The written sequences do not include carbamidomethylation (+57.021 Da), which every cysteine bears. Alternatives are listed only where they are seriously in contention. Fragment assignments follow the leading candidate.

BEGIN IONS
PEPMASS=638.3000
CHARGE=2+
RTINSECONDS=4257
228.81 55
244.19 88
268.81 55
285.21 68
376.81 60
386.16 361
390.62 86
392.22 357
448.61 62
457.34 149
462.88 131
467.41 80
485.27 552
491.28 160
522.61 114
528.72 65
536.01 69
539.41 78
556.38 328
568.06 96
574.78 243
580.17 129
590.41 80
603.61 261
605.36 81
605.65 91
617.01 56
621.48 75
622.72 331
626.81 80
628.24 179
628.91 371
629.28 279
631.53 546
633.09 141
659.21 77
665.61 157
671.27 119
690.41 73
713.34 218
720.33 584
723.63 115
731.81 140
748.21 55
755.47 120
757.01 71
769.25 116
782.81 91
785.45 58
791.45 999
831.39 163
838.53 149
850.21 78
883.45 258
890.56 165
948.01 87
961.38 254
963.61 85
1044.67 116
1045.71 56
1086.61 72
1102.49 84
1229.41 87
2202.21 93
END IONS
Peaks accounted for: 791.45 [y7], 720.33 [y6], 485.27 [b5], 628.91 [precursor-H2O(2+)], 386.16 [b4], 392.22 [y3], 556.38 [b6], 961.38 [y9], 890.56 [y8], 491.28 [y4], 457.34 [a5], 671.27 [b7], 1044.67 [b10], 605.36 [y5], 467.41 [b5-H2O], 539.41 [b6-NH3], 785.45 [b8], 1045.71 [b10 13C]
Candidates: {"AGWAVADNVCGR": "very strong, 99%"}
Mods: only the fixed ones | Explained intensity: 46% | Bond coverage: 8 of 11 | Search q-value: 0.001 | Protein's organism: Desulfonema magnum

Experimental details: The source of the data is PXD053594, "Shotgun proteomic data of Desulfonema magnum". Organism of origin: Desulfonema magnum str. Montpellier. Experimental condition: material: cells; medium: propionate; extract: whole-cell lysate, in-solution tryptic digest (shotgun). The digesting enzyme was trypsin. Acquired on Bruker Daltonics amaZon series. MS2 resolution: low (0.5 m/z tolerance).